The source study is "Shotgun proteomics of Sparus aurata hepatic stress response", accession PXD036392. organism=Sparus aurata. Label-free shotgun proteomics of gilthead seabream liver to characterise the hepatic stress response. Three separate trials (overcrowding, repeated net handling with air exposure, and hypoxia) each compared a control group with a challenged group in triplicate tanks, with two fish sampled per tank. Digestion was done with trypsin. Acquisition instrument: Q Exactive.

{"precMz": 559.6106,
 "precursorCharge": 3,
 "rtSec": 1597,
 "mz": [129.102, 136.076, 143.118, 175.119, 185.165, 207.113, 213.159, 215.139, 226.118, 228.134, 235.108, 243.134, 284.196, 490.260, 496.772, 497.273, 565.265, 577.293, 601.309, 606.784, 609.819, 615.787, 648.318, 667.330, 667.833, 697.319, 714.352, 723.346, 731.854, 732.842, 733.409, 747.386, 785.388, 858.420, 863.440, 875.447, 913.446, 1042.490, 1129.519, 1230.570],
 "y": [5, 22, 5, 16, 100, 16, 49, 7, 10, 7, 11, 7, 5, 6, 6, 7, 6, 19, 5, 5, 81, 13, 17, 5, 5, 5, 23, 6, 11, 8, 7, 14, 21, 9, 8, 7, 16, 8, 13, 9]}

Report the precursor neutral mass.
1675.810 Da, which is the difference m/z − 1.00728 multiplied by 3.

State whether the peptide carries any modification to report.
No, none.

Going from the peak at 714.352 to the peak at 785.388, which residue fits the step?
Observed difference: 71.036. Matching residue: alanine (A). Residue mass: 71.037.

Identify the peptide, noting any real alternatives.
LVAYTSEQAHSSVER (prob. 0.99)

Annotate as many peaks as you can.
mz,ion
175.119,y1
490.260,y4
577.293,y5
714.352,y6
785.388,y7
913.446,y8
1042.490,y9
1129.519,y10
565.265,y10^2+
1230.570,y11
615.787,y11^2+
697.319,y12^2+
732.842,y13^2+
213.159,b2
284.196,b3
606.784,y11-18^2+
185.165,a2
207.113,internal AY-28
235.108,internal AY
136.076,immonium Y

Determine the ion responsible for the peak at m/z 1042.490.
At m/z 1042.490 the ion is y9, which denotes the last 9 residues (EQAHSSVER), charge 1+.

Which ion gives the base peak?
Peak at m/z 185.165, assigned a2: the first 2 residues (LV), charge 1+, minus CO.

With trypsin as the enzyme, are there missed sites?
No missed cleavages.